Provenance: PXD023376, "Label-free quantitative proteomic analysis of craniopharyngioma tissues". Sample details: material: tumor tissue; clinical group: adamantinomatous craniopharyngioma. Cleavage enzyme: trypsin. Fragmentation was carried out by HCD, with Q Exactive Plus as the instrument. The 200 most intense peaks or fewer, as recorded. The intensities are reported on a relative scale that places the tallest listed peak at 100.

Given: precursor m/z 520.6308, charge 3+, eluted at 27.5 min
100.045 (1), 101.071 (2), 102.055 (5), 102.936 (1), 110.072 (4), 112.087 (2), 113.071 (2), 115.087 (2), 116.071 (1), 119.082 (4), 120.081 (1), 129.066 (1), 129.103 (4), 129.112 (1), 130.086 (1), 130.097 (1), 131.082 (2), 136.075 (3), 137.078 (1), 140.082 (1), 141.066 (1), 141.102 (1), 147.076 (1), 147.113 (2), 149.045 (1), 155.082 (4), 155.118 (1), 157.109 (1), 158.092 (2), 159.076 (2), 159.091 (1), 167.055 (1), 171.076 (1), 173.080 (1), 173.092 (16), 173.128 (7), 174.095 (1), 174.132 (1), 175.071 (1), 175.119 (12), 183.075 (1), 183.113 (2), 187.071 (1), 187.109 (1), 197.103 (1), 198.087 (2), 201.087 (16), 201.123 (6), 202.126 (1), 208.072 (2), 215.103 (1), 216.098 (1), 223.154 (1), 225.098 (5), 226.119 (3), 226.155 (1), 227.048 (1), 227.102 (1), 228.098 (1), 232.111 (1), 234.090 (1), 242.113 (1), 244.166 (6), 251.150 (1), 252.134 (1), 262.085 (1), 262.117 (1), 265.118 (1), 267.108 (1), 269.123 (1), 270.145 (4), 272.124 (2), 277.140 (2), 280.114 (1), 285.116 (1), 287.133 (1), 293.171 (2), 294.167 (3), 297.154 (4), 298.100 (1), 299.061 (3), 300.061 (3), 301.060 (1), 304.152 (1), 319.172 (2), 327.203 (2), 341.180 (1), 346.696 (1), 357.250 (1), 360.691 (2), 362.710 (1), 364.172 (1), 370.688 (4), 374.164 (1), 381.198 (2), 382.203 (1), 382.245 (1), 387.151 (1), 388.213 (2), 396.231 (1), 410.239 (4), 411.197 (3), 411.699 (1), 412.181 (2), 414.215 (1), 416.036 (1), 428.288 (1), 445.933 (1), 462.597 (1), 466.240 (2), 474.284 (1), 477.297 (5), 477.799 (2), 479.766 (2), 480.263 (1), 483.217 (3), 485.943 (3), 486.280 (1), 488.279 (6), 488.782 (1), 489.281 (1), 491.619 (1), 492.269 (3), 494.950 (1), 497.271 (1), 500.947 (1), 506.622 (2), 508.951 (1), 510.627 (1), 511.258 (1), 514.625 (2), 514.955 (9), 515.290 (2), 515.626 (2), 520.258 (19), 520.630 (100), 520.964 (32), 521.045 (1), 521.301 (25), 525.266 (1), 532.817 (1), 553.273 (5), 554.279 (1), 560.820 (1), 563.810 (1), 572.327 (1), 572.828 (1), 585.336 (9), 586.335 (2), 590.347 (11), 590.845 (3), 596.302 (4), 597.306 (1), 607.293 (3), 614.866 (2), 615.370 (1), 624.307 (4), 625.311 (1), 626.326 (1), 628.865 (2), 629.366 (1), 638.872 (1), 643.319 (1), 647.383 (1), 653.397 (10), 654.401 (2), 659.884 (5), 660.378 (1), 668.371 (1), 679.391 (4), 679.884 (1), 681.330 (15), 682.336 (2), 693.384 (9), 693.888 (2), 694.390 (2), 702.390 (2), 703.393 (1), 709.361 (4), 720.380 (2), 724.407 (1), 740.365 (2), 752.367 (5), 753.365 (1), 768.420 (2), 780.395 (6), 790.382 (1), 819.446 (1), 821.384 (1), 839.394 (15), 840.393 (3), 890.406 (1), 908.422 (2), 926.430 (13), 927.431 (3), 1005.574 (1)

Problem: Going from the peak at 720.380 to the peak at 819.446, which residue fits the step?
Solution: For a gap of 99.066, the match is valine (V), with residue mass 99.068.

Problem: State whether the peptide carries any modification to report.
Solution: No, there is none to report.

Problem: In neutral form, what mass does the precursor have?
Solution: Multiplying (m/z − 1.00728) by 3 gives a neutral mass of 1558.871 Da.

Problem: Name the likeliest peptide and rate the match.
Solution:
1. SHRPELVRPALER - 99%

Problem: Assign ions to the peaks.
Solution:
mz,ion
102.06,imm(E)
110.07,imm(H)
112.09,imm(R-NH3)
129.11,imm(R)
157.11,y1-H2O
158.09,y1-NH3
175.12,y1
197.10,a2
225.10,b2
287.13,y2-NH3
293.17,y5²⁺
304.15,b5²⁺
360.69,b6²⁺
362.71,y6-NH3²⁺
364.17,b3-NH3
381.20,b3
382.20,b3 M+1
445.93,y11³⁺
477.30,y8²⁺
477.80,y8²⁺ M+1
479.77,b8-NH3²⁺
480.26,b8-NH3²⁺ M+1
488.28,y4
489.28,y4 M+1
491.62,y12³⁺
514.63,precursor-H2O³⁺
514.96,precursor-NH3³⁺
515.29,precursor-NH3³⁺ M+1
515.63,precursor-NH3³⁺ M+2
520.26,internal-HRPE
520.63,precursor³⁺
520.96,precursor³⁺ M+1
521.30,precursor³⁺ M+2
532.82,y9-H2O²⁺
563.81,b10-NH3²⁺
572.33,b10²⁺
572.83,b10²⁺ M+1
585.34,y5
586.34,y5 M+1
590.35,y10²⁺
590.85,y10²⁺ M+1
607.29,b5
628.87,b11²⁺
629.37,b11²⁺ M+1
659.88,y11-NH3²⁺
693.38,b12²⁺
693.89,b12²⁺ M+1
694.39,b12²⁺ M+2
720.38,b6
724.41,y6-NH3
819.45,b7